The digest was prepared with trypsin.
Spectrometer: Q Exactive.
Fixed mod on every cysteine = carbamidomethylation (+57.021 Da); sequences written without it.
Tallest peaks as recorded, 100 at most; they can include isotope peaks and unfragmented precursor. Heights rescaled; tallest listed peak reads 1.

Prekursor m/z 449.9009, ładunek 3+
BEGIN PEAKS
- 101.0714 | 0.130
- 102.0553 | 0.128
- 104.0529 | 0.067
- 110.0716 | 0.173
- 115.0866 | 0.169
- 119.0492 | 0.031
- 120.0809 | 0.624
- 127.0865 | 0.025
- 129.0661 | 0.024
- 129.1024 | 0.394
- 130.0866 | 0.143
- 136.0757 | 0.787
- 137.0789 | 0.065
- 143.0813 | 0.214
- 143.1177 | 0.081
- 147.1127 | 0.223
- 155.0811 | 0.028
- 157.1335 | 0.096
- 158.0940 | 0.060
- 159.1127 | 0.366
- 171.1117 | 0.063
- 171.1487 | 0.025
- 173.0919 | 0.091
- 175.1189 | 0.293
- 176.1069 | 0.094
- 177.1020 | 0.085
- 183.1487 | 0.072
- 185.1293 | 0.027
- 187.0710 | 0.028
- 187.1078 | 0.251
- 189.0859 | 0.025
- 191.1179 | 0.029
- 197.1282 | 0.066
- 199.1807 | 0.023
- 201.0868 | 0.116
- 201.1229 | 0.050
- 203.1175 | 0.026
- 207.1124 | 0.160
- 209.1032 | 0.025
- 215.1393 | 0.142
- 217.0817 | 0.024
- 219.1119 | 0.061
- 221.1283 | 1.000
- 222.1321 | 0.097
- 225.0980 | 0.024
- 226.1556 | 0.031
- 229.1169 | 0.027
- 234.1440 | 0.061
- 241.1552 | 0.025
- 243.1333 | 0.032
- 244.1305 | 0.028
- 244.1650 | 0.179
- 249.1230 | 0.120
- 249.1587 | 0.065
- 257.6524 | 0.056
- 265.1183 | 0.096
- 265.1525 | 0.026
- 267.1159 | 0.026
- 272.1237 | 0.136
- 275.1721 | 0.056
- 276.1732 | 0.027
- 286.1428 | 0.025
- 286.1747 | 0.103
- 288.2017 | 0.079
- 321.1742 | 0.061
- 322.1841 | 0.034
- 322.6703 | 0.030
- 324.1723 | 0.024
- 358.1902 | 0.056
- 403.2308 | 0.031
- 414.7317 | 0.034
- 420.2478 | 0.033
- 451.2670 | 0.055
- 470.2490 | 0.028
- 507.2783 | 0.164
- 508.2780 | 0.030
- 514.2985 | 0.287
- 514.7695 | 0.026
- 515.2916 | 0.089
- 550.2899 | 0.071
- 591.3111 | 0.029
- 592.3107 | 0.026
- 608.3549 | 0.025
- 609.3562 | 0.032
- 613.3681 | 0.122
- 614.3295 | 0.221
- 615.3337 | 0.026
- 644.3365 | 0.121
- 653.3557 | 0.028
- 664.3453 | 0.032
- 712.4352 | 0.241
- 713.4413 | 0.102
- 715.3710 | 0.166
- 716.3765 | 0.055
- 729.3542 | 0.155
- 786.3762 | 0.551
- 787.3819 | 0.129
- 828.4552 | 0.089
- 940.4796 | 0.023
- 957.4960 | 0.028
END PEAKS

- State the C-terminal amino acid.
  The residue is lysine (K).

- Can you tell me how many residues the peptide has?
  Length: 13 residues.

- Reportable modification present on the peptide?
  Modifications to report: none.

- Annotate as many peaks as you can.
  147.1127 y1 +K | 234.1440 y2 +S | 321.1742 y3 +S | 420.2478 y4 +V | 507.2783 y5 +S | 644.3365 y6 +H | 322.6703 y6++ | 715.3710 y7 +A | 358.1902 y7++ | 828.4552 y8 +I | 414.7317 y8++ | 957.4960 y9 +E | 514.7695 y10++ +A | 550.2899 y11++ +A | 249.1230 b2 +TF | 129.1024 y1-H2O | 130.0866 y1-NH3 | 940.4796 y9-NH3 | 470.2490 y9-H2O++ | 221.1283 a2 | 272.1237 int AAE | 322.1841 int IAH | 102.0553 imm(E) | 110.0716 imm(H) | 120.0809 imm(F) | 222.1321 a2 isotope | 508.2780 y5 isotope | 716.3765 y7 isotope

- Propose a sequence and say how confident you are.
  TFAAEIAHSVSSK
Match confidence: 0.99
Could also be: none in contention